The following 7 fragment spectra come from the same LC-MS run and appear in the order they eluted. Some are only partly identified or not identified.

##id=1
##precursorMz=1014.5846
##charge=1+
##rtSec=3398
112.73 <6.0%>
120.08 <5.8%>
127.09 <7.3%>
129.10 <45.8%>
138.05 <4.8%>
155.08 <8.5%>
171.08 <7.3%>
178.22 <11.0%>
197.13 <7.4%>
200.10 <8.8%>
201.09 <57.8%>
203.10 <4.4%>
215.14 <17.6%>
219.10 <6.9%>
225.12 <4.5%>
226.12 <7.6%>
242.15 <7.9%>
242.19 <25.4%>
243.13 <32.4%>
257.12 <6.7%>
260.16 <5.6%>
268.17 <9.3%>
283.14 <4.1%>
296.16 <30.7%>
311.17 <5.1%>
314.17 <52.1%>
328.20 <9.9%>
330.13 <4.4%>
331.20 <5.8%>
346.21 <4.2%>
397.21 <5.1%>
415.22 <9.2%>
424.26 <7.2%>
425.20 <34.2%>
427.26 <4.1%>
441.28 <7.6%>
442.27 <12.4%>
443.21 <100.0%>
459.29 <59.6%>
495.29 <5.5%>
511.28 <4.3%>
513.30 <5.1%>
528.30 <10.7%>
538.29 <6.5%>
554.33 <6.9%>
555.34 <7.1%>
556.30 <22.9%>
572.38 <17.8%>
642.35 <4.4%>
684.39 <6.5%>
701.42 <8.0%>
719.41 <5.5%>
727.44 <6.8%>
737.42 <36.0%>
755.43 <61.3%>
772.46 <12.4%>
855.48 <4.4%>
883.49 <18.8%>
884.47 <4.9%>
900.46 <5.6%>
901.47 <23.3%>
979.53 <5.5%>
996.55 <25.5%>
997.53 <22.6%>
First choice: EIAEIKAQL - high
Precursor error: +1.6 ppm; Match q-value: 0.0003; Source protein: Helicase MOV-10 (MOV10, Q9HCE1); Location: 319-327
Peak assignments:
  443.21 b4
  755.43 b7
  459.29 y4
  201.09 int AE
  314.17 b3
  737.42 b7-H2O
  425.20 b4-H2O
  243.13 b2
  242.19 int IK
  556.30 b5
  883.49 b8
  572.38 y5
  215.14 a2
  772.46 y7
  442.27 y4-NH3
  528.30 a5
  328.20 int KAQ
  415.22 a4
  200.10 int AQ
  701.42 y6
  242.15 y2-H2O
  441.28 y4-H2O
  727.44 a7
  684.39 b6
  538.29 b5-H2O
  331.20 y3
  260.16 y2
  427.26 int IAEI

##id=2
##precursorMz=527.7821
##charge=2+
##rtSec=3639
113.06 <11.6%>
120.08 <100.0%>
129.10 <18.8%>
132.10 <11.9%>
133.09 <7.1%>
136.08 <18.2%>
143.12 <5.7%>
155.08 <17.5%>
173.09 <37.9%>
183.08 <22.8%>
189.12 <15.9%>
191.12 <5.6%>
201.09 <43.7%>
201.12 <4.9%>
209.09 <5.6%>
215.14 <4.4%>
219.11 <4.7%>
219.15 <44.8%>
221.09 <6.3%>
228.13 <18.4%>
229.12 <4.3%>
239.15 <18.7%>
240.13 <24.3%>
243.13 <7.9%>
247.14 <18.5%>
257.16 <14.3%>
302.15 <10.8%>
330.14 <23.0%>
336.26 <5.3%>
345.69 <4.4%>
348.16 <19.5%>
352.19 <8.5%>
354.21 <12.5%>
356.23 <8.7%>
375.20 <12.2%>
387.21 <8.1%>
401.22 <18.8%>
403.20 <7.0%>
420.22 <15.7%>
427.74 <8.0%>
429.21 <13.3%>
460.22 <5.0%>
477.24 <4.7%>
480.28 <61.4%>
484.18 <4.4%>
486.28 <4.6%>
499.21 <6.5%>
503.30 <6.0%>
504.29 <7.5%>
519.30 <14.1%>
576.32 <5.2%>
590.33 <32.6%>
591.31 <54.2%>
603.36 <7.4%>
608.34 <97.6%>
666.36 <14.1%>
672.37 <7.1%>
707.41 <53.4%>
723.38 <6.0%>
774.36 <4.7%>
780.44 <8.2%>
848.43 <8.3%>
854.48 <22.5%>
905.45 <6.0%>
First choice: EAFVQKYGL - high
Precursor error: +0.1 ppm; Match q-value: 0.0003; Source protein: Sterol carrier protein 2 (SCP2, P22307); Location: 239-247
Peak assignments:
  120.08 imm. F
  608.34 y5
  480.28 y4
  591.31 y5-NH3
  707.41 y6
  219.15 int FV-CO
  201.09 b2
  173.09 a2
  330.14 b3-H2O
  183.08 b2-H2O
  854.48 y7
  348.16 b3
  247.14 int FV
  228.13 int VQ
  136.08 imm. Y
  189.12 y2
  420.22 int QKY
  257.16 int QK
  429.21 b4-H2O
  354.21 y6 2+
  375.20 int FVQ
  132.10 y1
  356.23 int VQK
  352.19 y3
  848.43 b7-H2O
  427.74 y7 2+
  221.09 int YG
  503.30 int FVQK
  905.45 b8-H2O
  191.12 int AF-CO
  477.24 int QKYG
  219.11 int AF
  345.69 y6-NH3 2+

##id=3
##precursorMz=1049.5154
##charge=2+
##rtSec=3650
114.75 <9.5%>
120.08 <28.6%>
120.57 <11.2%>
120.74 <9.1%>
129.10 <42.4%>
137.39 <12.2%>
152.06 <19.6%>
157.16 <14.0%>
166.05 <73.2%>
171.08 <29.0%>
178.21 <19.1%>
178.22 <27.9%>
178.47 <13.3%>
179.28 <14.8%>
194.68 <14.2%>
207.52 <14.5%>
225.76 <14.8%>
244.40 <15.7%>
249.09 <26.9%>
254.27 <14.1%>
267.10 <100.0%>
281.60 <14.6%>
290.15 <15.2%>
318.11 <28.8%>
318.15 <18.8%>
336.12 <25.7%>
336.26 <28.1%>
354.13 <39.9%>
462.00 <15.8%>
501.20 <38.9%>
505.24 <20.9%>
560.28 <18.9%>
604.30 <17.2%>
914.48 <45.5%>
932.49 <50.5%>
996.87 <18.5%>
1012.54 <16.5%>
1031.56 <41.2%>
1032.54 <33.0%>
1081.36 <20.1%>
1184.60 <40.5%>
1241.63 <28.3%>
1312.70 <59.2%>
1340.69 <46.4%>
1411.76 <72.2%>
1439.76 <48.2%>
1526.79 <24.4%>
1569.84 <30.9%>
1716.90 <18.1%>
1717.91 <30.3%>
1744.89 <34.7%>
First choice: LAENGRLSNTQGVVSAFSTM[+15.9949] - fairly high
Precursor error: +0.1 ppm; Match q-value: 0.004; Source protein: ATP synthase peripheral stalk subunit OSCP, mitochondrial (ATP5PO, P48047); Location: 112-131
Peak assignments:
  267.10 y2
  166.05 y1
  1411.76 a14
  1312.70 a13
  1439.76 b14
  1340.69 b13
  1184.60 b11
  354.13 y3
  501.20 y4
  1744.89 b17
  1717.91 a17 M+1
  120.08 imm. F
  1241.63 b12
  249.09 y2-H2O
  336.12 y3-H2O
  1526.79 b15
  1716.90 a17

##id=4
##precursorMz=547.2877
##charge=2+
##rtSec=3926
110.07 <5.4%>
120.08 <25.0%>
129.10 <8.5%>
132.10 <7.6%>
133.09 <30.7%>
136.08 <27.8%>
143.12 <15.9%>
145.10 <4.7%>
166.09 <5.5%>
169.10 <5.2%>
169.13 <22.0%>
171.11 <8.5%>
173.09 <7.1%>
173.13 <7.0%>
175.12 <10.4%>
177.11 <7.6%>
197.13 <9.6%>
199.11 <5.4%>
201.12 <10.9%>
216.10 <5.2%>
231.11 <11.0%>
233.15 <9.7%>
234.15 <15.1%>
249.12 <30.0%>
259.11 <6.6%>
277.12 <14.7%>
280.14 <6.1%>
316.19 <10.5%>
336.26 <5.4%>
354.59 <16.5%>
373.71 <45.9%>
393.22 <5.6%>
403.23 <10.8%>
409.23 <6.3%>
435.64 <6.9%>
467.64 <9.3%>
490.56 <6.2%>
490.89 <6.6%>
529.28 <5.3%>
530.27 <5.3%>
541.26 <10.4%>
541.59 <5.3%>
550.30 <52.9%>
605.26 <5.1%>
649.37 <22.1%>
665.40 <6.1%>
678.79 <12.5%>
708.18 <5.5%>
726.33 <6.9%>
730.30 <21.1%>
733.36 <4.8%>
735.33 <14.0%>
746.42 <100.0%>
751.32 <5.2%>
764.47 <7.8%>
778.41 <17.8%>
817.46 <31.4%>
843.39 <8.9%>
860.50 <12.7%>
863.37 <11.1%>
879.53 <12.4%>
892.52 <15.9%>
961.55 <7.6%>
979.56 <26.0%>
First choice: EFAPVFVER - high
Precursor error: +0.4 ppm; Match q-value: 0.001; Source protein: Calsyntenin-3 (CLSTN3, Q9BQT9); Location: 140-148
Peak assignments:
  746.42 y6
  550.30 y4
  373.71 y6 2+
  817.46 y7
  249.12 a2
  120.08 imm. F
  649.37 y5
  169.13 int PV-CO
  277.12 b2
  403.23 y3
  175.12 y1
  197.13 int PV
  259.11 b2-H2O
  409.23 y7 2+
  169.10 int AP

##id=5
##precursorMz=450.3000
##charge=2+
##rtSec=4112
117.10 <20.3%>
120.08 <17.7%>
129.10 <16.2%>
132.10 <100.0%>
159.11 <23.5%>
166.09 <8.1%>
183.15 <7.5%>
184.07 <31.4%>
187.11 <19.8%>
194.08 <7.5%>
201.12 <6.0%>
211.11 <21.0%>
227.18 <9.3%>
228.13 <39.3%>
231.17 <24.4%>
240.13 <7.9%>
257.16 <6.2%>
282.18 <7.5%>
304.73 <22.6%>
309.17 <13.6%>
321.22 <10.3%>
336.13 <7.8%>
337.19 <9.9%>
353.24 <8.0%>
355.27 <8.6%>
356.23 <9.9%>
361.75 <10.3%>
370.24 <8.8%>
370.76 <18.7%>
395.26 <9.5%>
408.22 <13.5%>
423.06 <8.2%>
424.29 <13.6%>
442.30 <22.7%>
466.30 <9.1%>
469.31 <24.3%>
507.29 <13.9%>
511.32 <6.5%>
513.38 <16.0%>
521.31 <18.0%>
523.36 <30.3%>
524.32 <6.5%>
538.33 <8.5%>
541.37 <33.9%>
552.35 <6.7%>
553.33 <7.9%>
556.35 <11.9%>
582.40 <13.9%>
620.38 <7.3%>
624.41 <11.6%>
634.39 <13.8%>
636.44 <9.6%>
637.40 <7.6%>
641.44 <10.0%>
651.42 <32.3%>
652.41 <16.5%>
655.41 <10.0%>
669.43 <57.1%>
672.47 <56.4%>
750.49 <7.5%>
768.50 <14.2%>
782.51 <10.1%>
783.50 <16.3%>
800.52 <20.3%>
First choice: VQKLSLVL - medium; alternatively VQKLLSVL - very low
Peak assignments for the leading candidate:
  132.10 y1
  669.43 b6
  672.47 y6
  228.13 b2
  651.42 b6-H2O
  231.17 y2
  469.31 b4
  442.30 int KLSL
  211.11 b2-NH3
  800.52 y7
  652.41 b6-NH3
  783.50 y7-NH3
  768.50 b7
  556.35 b5
  782.51 y7-H2O
  641.44 a6
  356.23 b3
  370.24 int QKL
  538.33 b5-H2O
  750.49 b7-H2O
  257.16 int QK
  201.12 int LS

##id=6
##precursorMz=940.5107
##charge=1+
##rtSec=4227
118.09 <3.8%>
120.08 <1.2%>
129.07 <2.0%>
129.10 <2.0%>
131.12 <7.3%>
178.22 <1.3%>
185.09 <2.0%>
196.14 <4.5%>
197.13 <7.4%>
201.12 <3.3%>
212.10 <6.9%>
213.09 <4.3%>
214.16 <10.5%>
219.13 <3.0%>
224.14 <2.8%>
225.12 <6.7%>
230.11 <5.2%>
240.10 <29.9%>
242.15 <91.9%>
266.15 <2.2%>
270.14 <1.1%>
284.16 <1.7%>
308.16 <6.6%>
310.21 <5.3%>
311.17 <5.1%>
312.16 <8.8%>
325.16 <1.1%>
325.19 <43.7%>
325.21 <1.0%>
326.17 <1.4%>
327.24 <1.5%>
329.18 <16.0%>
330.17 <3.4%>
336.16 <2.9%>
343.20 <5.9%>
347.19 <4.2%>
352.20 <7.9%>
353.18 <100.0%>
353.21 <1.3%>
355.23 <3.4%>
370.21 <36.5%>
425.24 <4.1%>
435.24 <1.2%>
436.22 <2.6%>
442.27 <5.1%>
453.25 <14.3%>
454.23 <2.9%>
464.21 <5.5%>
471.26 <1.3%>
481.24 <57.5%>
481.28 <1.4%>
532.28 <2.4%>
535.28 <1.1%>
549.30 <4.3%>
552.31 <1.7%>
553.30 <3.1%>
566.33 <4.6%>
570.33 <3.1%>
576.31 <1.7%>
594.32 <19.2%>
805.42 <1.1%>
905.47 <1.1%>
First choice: [-17.0265]-QQIQIQTV - high
Precursor error: +0.9 ppm; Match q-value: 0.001; Source protein: Transcriptional regulator QRICH1 (QRICH1, Q2TAL8); Location: 209-216
Peak assignments:
  353.18 b3
  242.15 int QI
  481.24 b4
  325.19 a3
  370.21 int QIQ
  240.10 b2
  594.32 b5
  329.18 y3-H2O
  453.25 a4
  214.16 int QI-CO
  212.10 a2
  343.20 int IQT
  464.21 b4-NH3
  230.11 int QT
  442.27 y4-H2O
  566.33 a5
  347.19 y3
  118.09 y1
  355.23 int IQI
  201.12 y2-H2O
  570.33 y5-H2O
  219.13 y2
  576.31 b5-H2O
  471.26 int QIQT
  805.42 b7-H2O

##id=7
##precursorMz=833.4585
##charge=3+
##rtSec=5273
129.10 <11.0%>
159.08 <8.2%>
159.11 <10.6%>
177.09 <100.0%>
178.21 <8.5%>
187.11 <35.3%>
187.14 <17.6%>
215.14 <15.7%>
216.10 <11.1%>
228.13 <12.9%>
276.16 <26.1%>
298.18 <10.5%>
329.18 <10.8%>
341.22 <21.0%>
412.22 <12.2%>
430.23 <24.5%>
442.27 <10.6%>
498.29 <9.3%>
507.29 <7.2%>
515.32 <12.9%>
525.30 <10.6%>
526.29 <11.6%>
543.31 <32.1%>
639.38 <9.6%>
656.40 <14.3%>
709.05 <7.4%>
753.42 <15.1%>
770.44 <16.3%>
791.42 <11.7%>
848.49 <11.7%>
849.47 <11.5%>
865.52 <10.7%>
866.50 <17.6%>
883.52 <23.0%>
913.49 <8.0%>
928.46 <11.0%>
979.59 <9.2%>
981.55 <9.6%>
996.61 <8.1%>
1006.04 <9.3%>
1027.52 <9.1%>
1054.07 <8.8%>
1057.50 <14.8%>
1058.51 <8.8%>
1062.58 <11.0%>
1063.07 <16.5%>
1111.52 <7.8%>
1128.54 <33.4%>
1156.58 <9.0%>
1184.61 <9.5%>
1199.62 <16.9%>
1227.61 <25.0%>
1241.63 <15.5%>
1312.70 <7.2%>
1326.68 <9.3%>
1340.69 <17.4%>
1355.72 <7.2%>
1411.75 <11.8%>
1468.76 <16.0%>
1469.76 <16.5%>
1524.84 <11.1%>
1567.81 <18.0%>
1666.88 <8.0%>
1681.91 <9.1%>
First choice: LTTNLINLLAENGRLSNTQGVVSA - fairly high
Precursor error: +1.5 ppm; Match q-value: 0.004; Source protein: ATP synthase peripheral stalk subunit OSCP, mitochondrial (ATP5PO, P48047); Location: 104-127
Peak assignments:
  177.09 y2
  187.11 int VS
  543.31 b5
  276.16 y3
  430.23 b4
  883.52 b8
  341.22 int NLI
  187.14 a2
  866.50 b8-NH3
  770.44 b7
  215.14 b2
  753.42 b7-NH3
  656.40 b6
  228.13 int NL
  515.32 a5
  412.22 b4-H2O
  526.29 b5-NH3
  216.10 int TN
  1062.58 b20 2+
  329.18 int TNL
  865.52 b8-H2O
  159.11 int VS-CO
  525.30 b5-H2O
  442.27 int TNLI
  298.18 b3-H2O
  639.38 b6-NH3
  979.59 b9-NH3
  1054.07 b20-NH3 2+
  159.08 y2-H2O
  996.61 b9

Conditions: Source organism: Homo sapiens. Recorded for this sample: extract: HLA-I bound peptides (immunoprecipitation). The workflow contained no protease digestion step. Setup: Orbitrap Fusion Lumos, HCD.